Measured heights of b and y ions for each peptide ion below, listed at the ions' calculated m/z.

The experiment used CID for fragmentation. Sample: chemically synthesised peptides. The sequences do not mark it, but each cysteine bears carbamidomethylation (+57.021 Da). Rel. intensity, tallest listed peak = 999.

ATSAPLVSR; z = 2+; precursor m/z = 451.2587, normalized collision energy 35
173.09|210 [b(2)] 175.12|37 [y(1)] 260.12|25 [b(3)] 262.15|99 [y(2)] 286.18|136 [y(5) 2+]
331.16|259 [b(4)] 361.22|37 [y(3)] 365.22|86 [y(7) 2+] 415.74|160 [y(8) 2+] 428.21|37 [b(5)]
474.30|12 [y(4)] 541.30|12 [b(6)] 571.36|999 [y(5)] 640.37|49 [b(7)] 642.39|123 [y(6)]
727.40|12 [b(8)] 729.43|740 [y(7)]

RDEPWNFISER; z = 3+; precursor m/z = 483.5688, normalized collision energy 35
175.12|20 [y(1)] 201.09|60 [b(3) 2+] 249.62|10 [b(4) 2+] 252.64|60 [y(4) 2+] 272.14|10 [b(2)]
304.16|50 [y(2)] 326.18|150 [y(5) 2+] 342.66|320 [b(5) 2+] 383.20|240 [y(6) 2+] 391.19|829 [y(3)]
399.68|380 [b(6) 2+] 401.18|90 [b(3)] 473.21|999 [b(7) 2+] 498.23|60 [b(4)] 504.28|699 [y(4)]
524.76|20 [y(8) 2+] 529.76|559 [b(8) 2+] 573.27|70 [b(9) 2+] 651.35|370 [y(5)] 684.31|180 [b(5)]
765.39|140 [y(6)] 798.35|230 [b(6)] 945.42|100 [b(7)]

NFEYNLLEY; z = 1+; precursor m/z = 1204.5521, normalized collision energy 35
391.16|47 [b(3)] 537.29|62 [y(4)] 554.22|78 [b(4)] 651.33|203 [y(5)] 668.27|78 [b(5)]
781.35|578 [b(6)] 814.40|187 [y(6)] 894.44|702 [b(7)] 943.44|78 [y(7)] 1023.48|999 [b(8)]

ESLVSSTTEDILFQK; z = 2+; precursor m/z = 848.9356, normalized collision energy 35
275.17|40 [y(2)] 330.17|100 [b(3)] 422.24|230 [y(3)] 429.23|110 [b(4)] 516.27|100 [b(5)]
535.32|290 [y(4)] 591.31|10 [y(10) 2+] 603.30|60 [b(6)] 634.82|30 [y(11) 2+] 648.41|100 [y(5)]
684.36|290 [y(12) 2+] 704.35|60 [b(7)] 740.90|160 [y(13) 2+] 763.43|170 [y(6)] 784.41|30 [y(14) 2+]
805.39|70 [b(8)] 892.48|160 [y(7)] 934.44|30 [b(9)] 993.53|290 [y(8)] 1049.46|50 [b(10)]
1094.57|539 [y(9)] 1162.55|110 [b(11)] 1181.60|679 [y(10)] 1268.64|999 [y(11)] 1275.63|130 [b(12)]
1367.71|140 [y(12)] 1422.70|60 [b(13)] 1550.76|30 [b(14)]

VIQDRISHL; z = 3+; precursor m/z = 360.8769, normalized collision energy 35
213.16|90 [b(2)] 313.19|10 [y(5) 2+] 370.71|30 [y(6) 2+] 434.74|999 [y(7) 2+] 475.26|30 [b(8) 2+]
491.28|290 [y(8) 2+]

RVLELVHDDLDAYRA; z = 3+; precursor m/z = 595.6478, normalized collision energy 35
246.16|10 [y(2)] 355.73|10 [b(6) 2+] 369.26|40 [b(3)] 409.22|70 [y(3)] 424.26|280 [b(7) 2+]
480.26|490 [y(4)] 481.77|420 [b(8) 2+] 498.30|210 [b(4)] 538.24|799 [y(9) 2+] 539.29|949 [b(9) 2+]
587.78|30 [y(10) 2+] 611.39|270 [b(5)] 644.32|160 [y(11) 2+] 653.34|290 [b(11) 2+] 688.86|70 [b(12) 2+]
708.37|230 [y(6)] 710.46|999 [b(6)] 765.38|80 [y(13) 2+] 770.39|60 [b(13) 2+] 814.92|30 [y(14) 2+]
823.39|320 [y(7)] 847.51|60 [b(7)] 848.44|70 [b(14) 2+] 938.42|519 [y(8)] 1075.48|110 [y(9)]
1077.57|10 [b(9)]

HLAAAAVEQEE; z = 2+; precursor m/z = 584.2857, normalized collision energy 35
251.15|10 [b(2)] 277.10|110 [y(2)] 317.69|10 [b(7) 2+] 322.19|20 [b(3)] 382.21|60 [b(8) 2+]
393.22|60 [b(4)] 405.16|130 [y(3)] 446.24|50 [b(9) 2+] 464.26|150 [b(5)] 510.76|869 [b(10) 2+]
534.20|430 [y(4)] 535.30|370 [b(6)] 633.27|200 [y(5)] 634.37|999 [b(7)] 704.31|100 [y(6)]
763.41|360 [b(8)] 775.35|60 [y(7)] 846.38|40 [y(8)] 891.47|380 [b(9)] 1020.51|200 [b(10)]